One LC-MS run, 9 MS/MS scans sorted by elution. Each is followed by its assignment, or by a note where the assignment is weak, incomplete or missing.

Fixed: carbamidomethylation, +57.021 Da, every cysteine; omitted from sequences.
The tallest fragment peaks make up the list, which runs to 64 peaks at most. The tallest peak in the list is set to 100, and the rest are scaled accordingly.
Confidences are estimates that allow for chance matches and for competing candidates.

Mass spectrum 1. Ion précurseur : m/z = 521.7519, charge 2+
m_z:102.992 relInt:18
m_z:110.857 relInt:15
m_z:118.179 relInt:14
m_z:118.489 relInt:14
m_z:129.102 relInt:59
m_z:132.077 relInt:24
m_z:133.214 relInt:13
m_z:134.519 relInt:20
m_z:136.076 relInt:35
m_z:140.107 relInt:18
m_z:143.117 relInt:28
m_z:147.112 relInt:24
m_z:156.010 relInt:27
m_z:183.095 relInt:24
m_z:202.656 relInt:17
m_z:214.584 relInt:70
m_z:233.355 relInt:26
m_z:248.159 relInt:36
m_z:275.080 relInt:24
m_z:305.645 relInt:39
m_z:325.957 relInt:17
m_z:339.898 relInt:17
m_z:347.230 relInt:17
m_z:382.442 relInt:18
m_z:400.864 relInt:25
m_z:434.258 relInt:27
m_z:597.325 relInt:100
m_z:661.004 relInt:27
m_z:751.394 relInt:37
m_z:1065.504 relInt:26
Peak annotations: 147.11: y1 +K, 248.16: y2 +T, 347.23: y3 +V, 434.26: y4 +S, 597.33: y5 +Y, 275.08: b2 +NC, 129.10: y1-H2O, 136.08: imm. Y, 143.12: imm. K(ac)
Ranking:
* NCK[Acetyl]YSVTK isolated at M+1 (confidence 99%)
Modifications: acetylation on K3; Formula: C44H72N12O15S; From protein: Titin (Ttn, A2ASS6); Neutral mass: 1041.489 Da (M+1 peak)

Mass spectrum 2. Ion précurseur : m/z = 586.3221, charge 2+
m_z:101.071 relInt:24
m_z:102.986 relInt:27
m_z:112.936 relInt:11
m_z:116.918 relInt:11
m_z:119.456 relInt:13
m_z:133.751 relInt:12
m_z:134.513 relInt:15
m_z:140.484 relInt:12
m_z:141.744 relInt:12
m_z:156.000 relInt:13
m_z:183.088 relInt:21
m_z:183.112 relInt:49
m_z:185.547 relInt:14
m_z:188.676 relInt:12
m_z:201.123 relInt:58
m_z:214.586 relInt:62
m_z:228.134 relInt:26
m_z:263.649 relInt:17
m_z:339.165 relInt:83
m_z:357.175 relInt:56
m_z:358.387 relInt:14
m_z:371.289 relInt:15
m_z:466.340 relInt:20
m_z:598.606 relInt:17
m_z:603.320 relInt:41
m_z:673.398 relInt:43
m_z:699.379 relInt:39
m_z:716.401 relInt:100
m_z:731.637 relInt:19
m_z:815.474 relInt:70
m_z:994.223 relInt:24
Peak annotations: 603.32: y4, 716.40: y5 +I, 815.47: y6 +V, 357.18: b3 +EVQ, 699.38: y5-NH3, 339.17: b3-H2O, 201.12: a2, 228.13: internal-VQ, 101.07: imm. Q
Ranking:
* EVQVIEK[Carbamyl]QR (confidence 35%)
Neutral mass: 1170.630 Da

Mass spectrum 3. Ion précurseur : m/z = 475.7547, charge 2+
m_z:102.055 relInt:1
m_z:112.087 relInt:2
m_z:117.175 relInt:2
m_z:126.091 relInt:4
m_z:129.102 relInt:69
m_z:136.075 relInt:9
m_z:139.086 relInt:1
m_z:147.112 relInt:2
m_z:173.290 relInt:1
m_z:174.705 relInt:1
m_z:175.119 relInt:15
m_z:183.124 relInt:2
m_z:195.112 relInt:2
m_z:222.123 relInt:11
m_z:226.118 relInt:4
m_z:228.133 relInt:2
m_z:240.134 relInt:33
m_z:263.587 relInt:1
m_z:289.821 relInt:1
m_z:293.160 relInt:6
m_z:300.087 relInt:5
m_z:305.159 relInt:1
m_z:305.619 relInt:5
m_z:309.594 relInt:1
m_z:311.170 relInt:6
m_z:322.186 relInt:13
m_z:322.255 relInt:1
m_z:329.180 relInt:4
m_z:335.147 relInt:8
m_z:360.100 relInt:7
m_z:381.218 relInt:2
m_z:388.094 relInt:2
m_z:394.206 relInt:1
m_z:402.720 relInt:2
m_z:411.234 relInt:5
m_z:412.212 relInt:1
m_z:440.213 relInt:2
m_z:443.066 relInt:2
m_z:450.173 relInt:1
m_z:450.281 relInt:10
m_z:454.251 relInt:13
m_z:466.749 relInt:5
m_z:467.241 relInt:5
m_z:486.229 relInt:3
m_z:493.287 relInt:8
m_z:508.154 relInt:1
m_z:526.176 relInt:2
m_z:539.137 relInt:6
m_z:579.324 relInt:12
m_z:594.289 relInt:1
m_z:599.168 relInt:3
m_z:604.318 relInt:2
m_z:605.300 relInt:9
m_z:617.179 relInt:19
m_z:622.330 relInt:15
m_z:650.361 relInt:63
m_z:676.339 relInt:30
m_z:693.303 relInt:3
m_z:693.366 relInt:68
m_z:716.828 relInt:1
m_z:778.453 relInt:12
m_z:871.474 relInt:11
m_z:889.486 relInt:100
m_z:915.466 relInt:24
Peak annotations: 175.12: y1 +R, 322.19: y2 +F, 493.29: y3 +K[Carbamyl], 622.33: y4 +E, 693.37: y5 +A, 411.23: y6++ +K, 329.18: b3 +EKA, 305.16: y2-NH3, 604.32: y4-H2O, 605.30: y4-NH3, 676.34: y5-NH3, 402.72: y6-NH3++, 240.13: b2-H2O, 311.17: b3-H2O, 440.21: b4-H2O, 102.06: a1, 466.75: precursor-H2O++, 467.24: precursor-NH3++, 112.09: imm. R-NH3
Ranking:
* EKAEK[Carbamyl]FR (confidence 90%)
Modifications: carbamylation on K5; Formula: C41H67N13O13; Error: -3.4 ppm; From protein: Dystrophin (Dmd, P11531); Neutral mass: 949.495 Da

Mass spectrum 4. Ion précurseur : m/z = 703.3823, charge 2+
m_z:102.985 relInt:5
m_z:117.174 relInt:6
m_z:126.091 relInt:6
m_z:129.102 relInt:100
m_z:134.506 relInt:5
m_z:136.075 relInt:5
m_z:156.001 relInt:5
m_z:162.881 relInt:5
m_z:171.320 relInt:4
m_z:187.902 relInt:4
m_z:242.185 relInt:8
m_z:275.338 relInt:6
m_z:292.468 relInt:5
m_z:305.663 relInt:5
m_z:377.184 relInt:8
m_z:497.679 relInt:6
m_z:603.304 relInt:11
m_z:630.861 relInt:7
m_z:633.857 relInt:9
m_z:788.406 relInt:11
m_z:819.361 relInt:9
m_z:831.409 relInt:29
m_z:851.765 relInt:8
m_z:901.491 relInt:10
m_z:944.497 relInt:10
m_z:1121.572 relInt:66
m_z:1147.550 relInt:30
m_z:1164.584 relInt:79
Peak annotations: 603.30: y4, 831.41: y6 +VE, 944.50: y7 +I, 1164.58: y9 +GY, 242.19: b2 +IK, 1147.55: y9-NH3, 136.08: imm. Y
Ranking:
* IKGYIVEK[Carbamyl]CPR (confidence 40%)
Neutral mass: 1404.750 Da

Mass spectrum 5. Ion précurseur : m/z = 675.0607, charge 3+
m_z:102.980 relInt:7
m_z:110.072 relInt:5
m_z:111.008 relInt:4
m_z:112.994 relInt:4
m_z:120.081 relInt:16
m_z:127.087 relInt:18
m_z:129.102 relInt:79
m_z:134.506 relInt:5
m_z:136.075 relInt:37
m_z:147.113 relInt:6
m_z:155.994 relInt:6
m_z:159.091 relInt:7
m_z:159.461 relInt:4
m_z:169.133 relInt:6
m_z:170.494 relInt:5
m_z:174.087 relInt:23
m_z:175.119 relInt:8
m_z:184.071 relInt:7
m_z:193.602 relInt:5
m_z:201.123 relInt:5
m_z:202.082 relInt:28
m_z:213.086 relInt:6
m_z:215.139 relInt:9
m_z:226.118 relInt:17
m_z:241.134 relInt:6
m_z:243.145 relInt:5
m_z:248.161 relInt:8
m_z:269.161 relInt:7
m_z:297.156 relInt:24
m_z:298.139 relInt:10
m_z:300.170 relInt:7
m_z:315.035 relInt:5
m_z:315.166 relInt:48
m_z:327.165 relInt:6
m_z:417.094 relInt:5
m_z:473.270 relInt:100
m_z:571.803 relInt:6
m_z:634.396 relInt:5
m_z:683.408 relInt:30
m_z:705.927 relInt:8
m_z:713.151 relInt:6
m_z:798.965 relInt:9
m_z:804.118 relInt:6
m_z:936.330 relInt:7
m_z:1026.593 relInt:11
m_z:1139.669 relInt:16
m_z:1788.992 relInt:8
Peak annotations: 147.11: y1 +K, 248.16: y2 +T, 473.27: y4 +PQ, 683.41: y6 +PI, 1026.59: y9 +NKT, 1139.67: y10 +L, 202.08: b2 +NS, 315.17: b3 +I, 129.10: y1-H2O, 184.07: b2-H2O, 297.16: b3-H2O, 298.14: b3-NH3, 174.09: a2, 201.12: internal-SI, 226.12: internal-PQ, 243.15: internal-NK, 300.17: internal-LW, 327.17: internal-PQT, 159.09: imm. W
Ranking:
* NSILWVK[Acetyl]LNKTPIPQTK isolated at M+1 (confidence 99%)
Modifications: acetylation on K7; Formula: C94H156N24O25; From protein: Titin (Ttn, A2ASS6); Neutral mass: 2022.160 Da (M+1 peak)

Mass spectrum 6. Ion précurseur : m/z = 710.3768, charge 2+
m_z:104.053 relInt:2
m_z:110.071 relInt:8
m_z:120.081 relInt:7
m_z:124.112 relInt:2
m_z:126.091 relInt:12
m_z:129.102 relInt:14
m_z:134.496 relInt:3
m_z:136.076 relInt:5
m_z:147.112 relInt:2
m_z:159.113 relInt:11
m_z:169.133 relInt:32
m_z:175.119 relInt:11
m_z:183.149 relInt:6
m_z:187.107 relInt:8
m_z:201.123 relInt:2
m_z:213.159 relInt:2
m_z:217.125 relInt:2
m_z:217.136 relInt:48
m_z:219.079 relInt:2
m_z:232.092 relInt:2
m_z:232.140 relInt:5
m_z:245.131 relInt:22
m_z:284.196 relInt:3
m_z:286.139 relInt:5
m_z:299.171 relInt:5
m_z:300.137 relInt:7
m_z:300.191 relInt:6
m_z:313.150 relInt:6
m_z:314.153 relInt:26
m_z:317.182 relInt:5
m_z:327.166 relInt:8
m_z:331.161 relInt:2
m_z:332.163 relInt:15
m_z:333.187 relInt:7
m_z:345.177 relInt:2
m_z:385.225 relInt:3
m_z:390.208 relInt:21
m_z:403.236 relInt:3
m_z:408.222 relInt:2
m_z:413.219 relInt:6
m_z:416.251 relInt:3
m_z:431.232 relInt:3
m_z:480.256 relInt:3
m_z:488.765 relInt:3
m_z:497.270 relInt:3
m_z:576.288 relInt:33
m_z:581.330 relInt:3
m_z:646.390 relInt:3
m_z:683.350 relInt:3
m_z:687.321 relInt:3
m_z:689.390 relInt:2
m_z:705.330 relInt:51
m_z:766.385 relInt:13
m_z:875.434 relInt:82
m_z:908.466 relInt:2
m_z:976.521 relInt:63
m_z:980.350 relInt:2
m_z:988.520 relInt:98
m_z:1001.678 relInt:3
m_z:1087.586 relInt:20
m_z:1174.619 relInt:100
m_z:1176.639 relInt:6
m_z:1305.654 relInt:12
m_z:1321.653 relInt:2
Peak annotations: 175.12: y1 +R, 232.14: y2 +G, 333.19: y3 +T, 390.21: y4 +G, 576.29: y5 +W, 705.33: y6 +E, 875.43: y7 +K[Acetyl], 988.52: y8 +I, 1087.59: y9 +V, 1174.62: y10 +S, 1305.65: y11 +M, 245.13: b2 +IM, 332.16: b3 +S, 431.23: b4 +V, 687.32: y6-H2O, 314.15: b3-H2O, 413.22: b4-H2O, 217.14: a2, 403.24: a4, 159.11: internal-SV-CO, 187.11: internal-SV, 213.16: internal-VI, 219.08: internal-MS, 284.20: internal-IK[Acetyl], 300.19: internal-SVI, 104.05: imm. M, 126.09: imm. K(ac)-NH3
Ranking:
* IMSVIK[Acetyl]EWGTGR isolated at M+1 (confidence 99%)
Modifications: acetylation on K6; Formula: C63H103N17O18S; From protein: Sarcoplasmic/endoplasmic reticulum calcium ATPase 1 (Atp2a1, Q8R429); Neutral mass: 1418.739 Da (M+1 peak)

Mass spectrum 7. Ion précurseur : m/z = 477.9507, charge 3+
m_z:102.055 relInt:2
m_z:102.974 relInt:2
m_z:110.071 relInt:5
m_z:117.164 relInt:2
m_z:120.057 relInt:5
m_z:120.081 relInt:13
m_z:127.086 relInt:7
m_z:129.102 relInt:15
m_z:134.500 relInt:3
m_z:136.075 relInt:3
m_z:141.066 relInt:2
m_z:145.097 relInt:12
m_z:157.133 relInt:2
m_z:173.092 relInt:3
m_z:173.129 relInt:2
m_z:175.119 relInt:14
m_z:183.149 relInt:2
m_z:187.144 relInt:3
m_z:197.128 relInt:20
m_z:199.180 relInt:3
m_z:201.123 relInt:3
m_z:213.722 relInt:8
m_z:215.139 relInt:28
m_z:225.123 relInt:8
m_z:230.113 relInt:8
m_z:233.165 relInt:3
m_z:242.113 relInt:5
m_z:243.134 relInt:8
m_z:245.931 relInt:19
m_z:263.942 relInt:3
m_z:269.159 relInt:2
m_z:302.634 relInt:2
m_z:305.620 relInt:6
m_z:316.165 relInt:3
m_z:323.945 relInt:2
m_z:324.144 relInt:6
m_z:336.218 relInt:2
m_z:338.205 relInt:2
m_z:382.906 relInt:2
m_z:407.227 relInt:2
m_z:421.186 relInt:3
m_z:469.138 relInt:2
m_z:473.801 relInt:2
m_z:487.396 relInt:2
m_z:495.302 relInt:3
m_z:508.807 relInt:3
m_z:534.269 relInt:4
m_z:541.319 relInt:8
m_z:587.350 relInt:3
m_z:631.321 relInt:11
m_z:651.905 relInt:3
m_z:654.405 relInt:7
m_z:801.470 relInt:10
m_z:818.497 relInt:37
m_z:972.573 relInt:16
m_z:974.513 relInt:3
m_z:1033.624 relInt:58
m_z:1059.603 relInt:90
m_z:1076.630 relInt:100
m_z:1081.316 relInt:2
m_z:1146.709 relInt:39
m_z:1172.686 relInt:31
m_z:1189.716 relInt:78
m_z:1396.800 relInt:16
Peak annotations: 175.12: y1 +R, 336.22: y5++, 818.50: y6 +F, 495.30: y7++ +K[Carbamyl], 1076.63: y8 +S, 1189.72: y9 +I, 651.91: y10++ +L, 243.13: b2 +EL, 541.32: y4-NH3, 654.41: y5-NH3, 801.47: y6-NH3, 972.57: y7-NH3, 1059.60: y8-NH3, 1172.69: y9-NH3, 225.12: b2-H2O, 338.21: b3-H2O, 102.06: a1, 215.14: a2, 173.13: internal-IS-CO, 201.12: internal-IS, 120.08: imm. F
Ranking:
* ELISK[Carbamyl]FLLNRR (confidence 90%)
Modifications: carbamylation on K5; Formula: C64H110N20O17; Error: -3.8 ppm; Neutral mass: 1430.830 Da

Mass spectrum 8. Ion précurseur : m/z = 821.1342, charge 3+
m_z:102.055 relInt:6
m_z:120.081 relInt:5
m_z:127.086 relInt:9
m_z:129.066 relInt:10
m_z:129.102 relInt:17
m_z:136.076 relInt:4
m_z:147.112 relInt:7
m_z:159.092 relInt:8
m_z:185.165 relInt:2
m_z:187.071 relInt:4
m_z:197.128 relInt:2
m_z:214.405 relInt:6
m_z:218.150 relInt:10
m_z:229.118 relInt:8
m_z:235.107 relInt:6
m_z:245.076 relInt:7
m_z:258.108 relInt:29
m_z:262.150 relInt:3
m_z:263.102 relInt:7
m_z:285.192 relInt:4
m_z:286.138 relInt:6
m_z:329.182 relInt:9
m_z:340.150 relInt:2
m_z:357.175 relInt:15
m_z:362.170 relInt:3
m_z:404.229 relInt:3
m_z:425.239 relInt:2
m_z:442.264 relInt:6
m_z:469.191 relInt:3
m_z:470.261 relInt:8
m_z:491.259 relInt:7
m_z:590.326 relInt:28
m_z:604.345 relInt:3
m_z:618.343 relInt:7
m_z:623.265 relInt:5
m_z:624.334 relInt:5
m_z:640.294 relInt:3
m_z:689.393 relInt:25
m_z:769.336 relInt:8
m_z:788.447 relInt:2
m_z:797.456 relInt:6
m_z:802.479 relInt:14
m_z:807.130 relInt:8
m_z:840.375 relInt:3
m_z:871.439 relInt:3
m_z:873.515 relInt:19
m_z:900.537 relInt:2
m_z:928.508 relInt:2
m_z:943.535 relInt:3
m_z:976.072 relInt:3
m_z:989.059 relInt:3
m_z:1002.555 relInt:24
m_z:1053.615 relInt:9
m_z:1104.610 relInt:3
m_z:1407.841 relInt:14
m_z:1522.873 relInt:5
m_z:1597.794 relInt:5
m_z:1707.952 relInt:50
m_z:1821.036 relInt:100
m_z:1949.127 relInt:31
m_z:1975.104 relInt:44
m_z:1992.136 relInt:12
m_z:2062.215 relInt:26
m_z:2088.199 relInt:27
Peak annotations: 147.11: y1 +K, 218.15: y2 +A, 404.23: y3 +W, 491.26: y4 +S, 604.35: y5 +I, 1407.84: y13, 1522.87: y14 +D, 797.46: y15++ +A, 1707.95: y16 +N, 1821.04: y17 +I, 129.07: b2 +AG, 258.11: b3 +E, 357.18: b4 +V, 470.26: b5 +L, 129.10: y1-H2O, 788.45: y15-H2O++, 329.18: a4, 442.26: a5, 286.14: internal-GEV, 102.06: imm. E, 159.09: imm. W
Ranking:
* AGEVLK[Acetyl]INADIAGRPLPVISWAK isolated at M+1 (confidence 98%)
Modifications: acetylation on K6; Formula: C113H186N30O31; From protein: Titin (Ttn, A2ASS6); Neutral mass: 2460.381 Da (M+1 peak)

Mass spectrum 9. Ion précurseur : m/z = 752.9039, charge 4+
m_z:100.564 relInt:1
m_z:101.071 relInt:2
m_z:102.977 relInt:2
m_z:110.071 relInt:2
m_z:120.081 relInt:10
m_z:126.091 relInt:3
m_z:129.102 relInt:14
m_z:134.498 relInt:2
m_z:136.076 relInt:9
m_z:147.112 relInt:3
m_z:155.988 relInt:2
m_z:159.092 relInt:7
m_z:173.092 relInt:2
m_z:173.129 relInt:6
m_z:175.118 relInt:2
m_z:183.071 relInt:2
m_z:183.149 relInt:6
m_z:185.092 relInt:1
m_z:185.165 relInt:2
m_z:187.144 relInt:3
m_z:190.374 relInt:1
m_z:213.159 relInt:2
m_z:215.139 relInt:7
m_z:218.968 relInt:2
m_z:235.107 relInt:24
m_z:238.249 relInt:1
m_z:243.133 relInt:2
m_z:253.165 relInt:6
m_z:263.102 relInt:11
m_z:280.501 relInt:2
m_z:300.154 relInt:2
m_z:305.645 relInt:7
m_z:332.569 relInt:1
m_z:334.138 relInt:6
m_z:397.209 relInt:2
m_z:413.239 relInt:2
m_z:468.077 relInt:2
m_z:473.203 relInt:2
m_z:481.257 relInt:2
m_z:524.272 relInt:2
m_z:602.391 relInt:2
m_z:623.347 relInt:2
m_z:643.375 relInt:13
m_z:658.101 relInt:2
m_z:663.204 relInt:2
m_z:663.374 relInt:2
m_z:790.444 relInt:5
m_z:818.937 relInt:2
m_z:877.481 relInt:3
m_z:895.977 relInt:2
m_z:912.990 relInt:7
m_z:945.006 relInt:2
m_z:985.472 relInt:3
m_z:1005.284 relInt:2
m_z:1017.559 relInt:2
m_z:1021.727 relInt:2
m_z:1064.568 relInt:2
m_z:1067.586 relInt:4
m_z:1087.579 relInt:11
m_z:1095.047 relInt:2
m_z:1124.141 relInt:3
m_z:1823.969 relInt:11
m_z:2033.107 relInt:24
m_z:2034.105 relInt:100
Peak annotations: 147.11: y1 +K, 643.38: y6, 790.44: y7 +F, 663.37: y11++, 1823.97: y16, 2034.11: y18 +PI, 1017.56: y18++, 263.10: b2 +DF, 334.14: b3 +A, 129.10: y1-H2O, 235.11: a2, 173.09: internal-TA, 185.17: internal-LV-CO, 213.16: internal-LV, 215.14: internal-EL-CO, 243.13: internal-EL, 300.15: internal-EK[Acetyl], 413.24: internal-K[Acetyl]EL, 101.07: imm. Q, 110.07: imm. H, 120.08: imm. F, 126.09: imm. K(ac)-NH3
Ranking:
* DFAEK[Acetyl]ELVPIAAQLDREHLFPTAQVK isolated at M+1 (confidence 90%)
Modifications: acetylation on K5; Formula: C137H215N35O41; From protein: Short-chain specific acyl-CoA dehydrogenase, mitochondrial (Acads, Q07417); Neutral mass: 3007.586 Da (M+1 peak)

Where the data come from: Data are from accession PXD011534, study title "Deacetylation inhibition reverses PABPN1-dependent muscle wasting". The biological source of the sample is Mus musculus. The sample: genotype: PABPN1 knockdown (shRNA); extract: acetyl-lysine peptide enrichment. For digestion, trypsin was used. MS/MS acquired on Q Exactive.